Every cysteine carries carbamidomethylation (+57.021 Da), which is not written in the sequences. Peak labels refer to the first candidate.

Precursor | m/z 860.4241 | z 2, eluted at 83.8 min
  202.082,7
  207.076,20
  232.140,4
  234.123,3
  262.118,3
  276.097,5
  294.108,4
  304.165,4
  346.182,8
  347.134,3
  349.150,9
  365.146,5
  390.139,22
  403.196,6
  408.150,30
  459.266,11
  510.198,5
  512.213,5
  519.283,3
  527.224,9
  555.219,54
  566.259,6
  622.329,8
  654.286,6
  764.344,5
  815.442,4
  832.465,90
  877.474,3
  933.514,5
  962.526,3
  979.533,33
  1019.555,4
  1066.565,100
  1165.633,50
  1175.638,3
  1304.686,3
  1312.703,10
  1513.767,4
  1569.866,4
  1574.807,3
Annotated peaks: [(202.082, "internal SN"), (207.076, "b1"), (232.140, "y2"), (234.123, "internal NF-CO"), (262.118, "internal NF"), (276.097, "b2-H2O"), (294.108, "b2"), (346.182, "y3"), (349.150, "internal SNF"), (390.139, "b3-H2O"), (408.150, "b3"), (459.266, "y4"), (527.224, "a4"), (555.219, "b4"), (622.329, "y5"), (654.286, "b5"), (815.442, "y7-NH3"), (832.465, "y7"), (979.533, "y8"), (1066.565, "y9"), (1165.633, "y10"), (1312.703, "y11"), (1513.767, "y13")]
Best match: (carb)-YSNFVSFPLYLNGR
How sure: 99%
Elemental formula: C81H114N20O22 | Monoisotopic mass: 1718.8417 Da | Mass error: -4.7 ppm | Intensity explained: 88% | Bonds covered: 11 of 13 | Taxon: Homo sapiens | Measured neutral mass: 1718.834 Da | Residues the ladder does not order: P8-L9, G13-R14

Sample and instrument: Sample origin: Homo sapiens. Conditions of this sample: strain: BT-474; material: cultured breast cancer cells; extract: full proteome, hydrophilic strong anion exchange fractionation; fraction: 11. The protein sample was treated with trypsin for digestion. Dissociation method: HCD.